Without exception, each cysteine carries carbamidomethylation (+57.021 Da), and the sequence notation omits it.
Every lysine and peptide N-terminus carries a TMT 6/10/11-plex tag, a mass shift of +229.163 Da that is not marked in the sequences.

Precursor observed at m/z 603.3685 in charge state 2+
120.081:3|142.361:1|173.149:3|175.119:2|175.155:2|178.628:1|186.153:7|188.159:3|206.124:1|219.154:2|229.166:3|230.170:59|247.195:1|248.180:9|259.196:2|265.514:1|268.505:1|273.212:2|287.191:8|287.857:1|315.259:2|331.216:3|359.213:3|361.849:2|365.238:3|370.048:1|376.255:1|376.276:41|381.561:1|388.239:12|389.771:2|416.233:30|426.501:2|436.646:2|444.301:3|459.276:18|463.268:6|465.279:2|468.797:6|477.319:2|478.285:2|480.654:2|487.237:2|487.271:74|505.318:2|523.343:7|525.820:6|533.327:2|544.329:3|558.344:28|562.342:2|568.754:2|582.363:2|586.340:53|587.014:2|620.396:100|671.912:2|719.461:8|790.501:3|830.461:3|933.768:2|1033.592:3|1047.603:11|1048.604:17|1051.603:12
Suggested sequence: GEAVPFK (0.99)
Modified residues: only the fixed ones
Formula: C51[13C]8H94N10[15N]2O14
Mass error: +0.2 ppm
Share of listed intensity explained: 74%
Bonds covered: 6 of 6
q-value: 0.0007
Protein: Plasma membrane calcium-transporting ATPase 4 (ATP2B4, P23634)
Order not fixed by the main ion series: none
Ion assignments: 620.396 y3; 487.271 b3; 230.170 cleaved tag; 586.340 b4; 376.276 y1; 416.233 b2; 558.344 a4; 459.276 a3; 388.239 a2; 287.191 b1; 719.461 y4; 523.343 y2; 790.501 y5; 830.461 b6; 120.081 imm F; 259.196 a1

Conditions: The sample is from Homo sapiens. Sample conditions: material: lung tissue; clinical group: never-smoker lung adenocarcinoma without EGFR or ALK alteration; extract: tryptic peptides, high-pH reversed-phase fraction, global proteome; fraction: 22. Digestion: trypsin. The measurements used Q Exactive as the mass spectrometer and HCD for fragmentation.